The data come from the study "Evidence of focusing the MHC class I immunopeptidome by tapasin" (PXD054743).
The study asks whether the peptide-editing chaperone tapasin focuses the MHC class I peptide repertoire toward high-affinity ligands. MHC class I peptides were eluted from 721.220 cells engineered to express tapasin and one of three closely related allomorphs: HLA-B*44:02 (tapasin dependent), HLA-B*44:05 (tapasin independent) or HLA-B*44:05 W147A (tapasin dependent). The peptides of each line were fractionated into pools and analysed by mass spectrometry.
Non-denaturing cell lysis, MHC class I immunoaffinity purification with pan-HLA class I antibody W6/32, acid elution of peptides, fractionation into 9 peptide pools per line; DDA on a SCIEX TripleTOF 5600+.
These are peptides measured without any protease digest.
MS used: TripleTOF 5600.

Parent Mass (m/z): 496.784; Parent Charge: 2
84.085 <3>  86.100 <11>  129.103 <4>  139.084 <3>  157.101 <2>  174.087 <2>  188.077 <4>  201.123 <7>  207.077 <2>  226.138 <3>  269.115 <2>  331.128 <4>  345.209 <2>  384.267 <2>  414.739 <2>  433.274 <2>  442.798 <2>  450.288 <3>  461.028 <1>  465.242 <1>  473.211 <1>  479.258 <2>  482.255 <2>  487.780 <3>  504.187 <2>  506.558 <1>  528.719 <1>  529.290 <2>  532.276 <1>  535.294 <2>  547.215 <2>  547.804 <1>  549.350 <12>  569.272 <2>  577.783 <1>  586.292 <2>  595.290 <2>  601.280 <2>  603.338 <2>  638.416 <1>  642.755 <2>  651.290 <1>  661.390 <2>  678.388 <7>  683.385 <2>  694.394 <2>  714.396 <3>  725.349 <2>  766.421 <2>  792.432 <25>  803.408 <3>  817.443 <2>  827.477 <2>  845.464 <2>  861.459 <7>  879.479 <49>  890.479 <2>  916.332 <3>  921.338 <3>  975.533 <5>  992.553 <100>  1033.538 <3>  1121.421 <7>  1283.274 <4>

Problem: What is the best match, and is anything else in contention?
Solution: ISNEVRKF [0.99]

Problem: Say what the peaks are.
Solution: 201.12 b2; 450.29 y3; 487.78 precursor-H2O++; 549.35 y4; 678.39 y5; 792.43 y6; 827.48 b7; 861.46 y7-H2O; 879.48 y7; 992.55 precursor

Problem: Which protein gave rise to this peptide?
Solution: Nucleolar transcription factor 1 (UBTF, P17480), residues 75 to 82.